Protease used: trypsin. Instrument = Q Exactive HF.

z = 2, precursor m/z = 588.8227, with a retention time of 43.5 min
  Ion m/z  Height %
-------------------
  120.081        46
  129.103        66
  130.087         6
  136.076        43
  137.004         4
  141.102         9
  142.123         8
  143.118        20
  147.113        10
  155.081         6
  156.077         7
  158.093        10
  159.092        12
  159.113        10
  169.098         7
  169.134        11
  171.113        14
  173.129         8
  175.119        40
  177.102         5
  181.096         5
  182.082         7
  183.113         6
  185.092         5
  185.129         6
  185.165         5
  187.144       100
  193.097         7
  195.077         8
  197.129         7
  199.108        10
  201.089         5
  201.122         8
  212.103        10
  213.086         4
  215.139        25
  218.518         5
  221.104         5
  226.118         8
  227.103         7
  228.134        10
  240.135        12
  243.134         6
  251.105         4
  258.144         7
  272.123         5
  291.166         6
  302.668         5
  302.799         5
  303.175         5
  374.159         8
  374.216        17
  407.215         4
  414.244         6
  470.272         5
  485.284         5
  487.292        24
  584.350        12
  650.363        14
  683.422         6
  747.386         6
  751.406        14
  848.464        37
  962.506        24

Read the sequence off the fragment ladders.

With m/z 588.8227 and charge 2+, the precursor has a neutral mass of 1175.631 Da.

We read the y series from the C-terminus, starting from water plus a proton (19.018):
y1 175.119: +156.101 = R
y2 303.175: +128.056 = Q
y3 374.216: +71.041 = A
y4 487.292: +113.076 = L/I
y5 650.363: +163.071 = Y
y6 751.406: +101.043 = T
y7 848.464: +97.058 = P
y8 962.506: +114.042 = N
Delta (MH+ - last y): 214.13 = a gap, perhaps L/I + T

What the steps support is <gap 214.13>NPTYLAQR; they leave the rest open. L stands for leucine or isoleucine, which have the same mass.

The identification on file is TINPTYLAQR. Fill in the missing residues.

Gap 214.13 -> TI (214.132)
The peptide's calculated mass is 1175.630 Da.

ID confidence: 0.99
Peak assignments: 136.08 (immonium Y), 158.09 (y1-NH3), 171.11 (int. PT-CO), 175.12 (y1), 181.10 (int. PT-H2O), 185.13 (int. LA), 187.14 (a2), 197.13 (b2-H2O), 199.11 (int. PT), 212.10 (int. NP), 215.14 (b2), 228.13 (int. IN), 303.18 (y2), 374.22 (y3), 470.27 (y4-NH3), 487.29 (y4), 650.36 (y5), 751.41 (y6), 848.46 (y7), 962.51 (y8)